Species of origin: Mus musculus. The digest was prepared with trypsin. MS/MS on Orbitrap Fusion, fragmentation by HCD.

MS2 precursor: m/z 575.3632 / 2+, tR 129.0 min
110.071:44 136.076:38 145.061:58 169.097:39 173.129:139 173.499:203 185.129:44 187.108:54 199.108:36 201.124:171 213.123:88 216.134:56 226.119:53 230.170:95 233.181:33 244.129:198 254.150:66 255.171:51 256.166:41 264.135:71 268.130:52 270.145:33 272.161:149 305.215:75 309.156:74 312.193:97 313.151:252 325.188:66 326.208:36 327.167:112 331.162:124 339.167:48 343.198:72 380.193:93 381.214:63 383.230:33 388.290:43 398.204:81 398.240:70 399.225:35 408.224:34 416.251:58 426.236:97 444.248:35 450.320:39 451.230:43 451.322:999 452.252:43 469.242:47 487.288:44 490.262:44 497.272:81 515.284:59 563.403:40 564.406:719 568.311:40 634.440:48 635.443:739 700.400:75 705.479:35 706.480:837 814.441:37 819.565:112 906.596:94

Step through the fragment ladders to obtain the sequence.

The precursor sits at m/z 575.3632 with charge 2+, so the neutral mass is 1148.712 Da.

From a start of water plus a proton (19.018), the y ions read from the C-terminal end:
y1 451.322: +432.304 = K(+304.21)
y2 564.406: +113.084 = L/I
y3 635.443: +71.037 = A
y4 706.480: +71.037 = A
y5 819.565: +113.085 = L/I
y6 906.596: +87.031 = S
From the final y ion to the full peptide (MH+): 243.12 = maybe R + S; order not shown

b ions: N-terminus first, starting mass one proton (1.007):
b2 145.061: +144.054 = maybe G + S; order not shown
b3 244.129: +99.068 = V
b4 331.162: +87.033 = S
b5 444.248: +113.086 = L/I
b6 515.284: +71.036 = A
From the final b ion to the whole peptide (MH+ minus water): 616.42 = residues not identified by this step

Sequence with mass gaps: (144.054 Da)VSLAALK(+304.21). Each L may be isoleucine.

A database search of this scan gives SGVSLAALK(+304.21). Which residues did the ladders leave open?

SG weighs 144.053, for the gap of 144.054.
Peptide mass: 1148.709 Da (calculated).

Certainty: very high, 99%
What each peak is: {"145.06": "b2", "169.10": "int VS-H2O", "173.13": "int SL-CO", "185.13": "int LA", "187.11": "int VS", "201.12": "int SL", "216.13": "a3", "226.12": "b3-H2O", "244.13": "b3", "254.15": "int SLA-H2O", "256.17": "int LAA", "272.16": "int SLA", "305.22": "cleaved tag", "313.15": "b4-H2O", "331.16": "b4", "343.20": "int SLAA", "416.25": "a5", "426.24": "b5-H2O", "444.25": "b5", "451.32": "y1", "487.29": "a6", "497.27": "b6-H2O", "515.28": "b6", "564.41": "y2", "568.31": "b7-H2O", "635.44": "y3", "706.48": "y4", "819.57": "y5", "906.60": "y6"}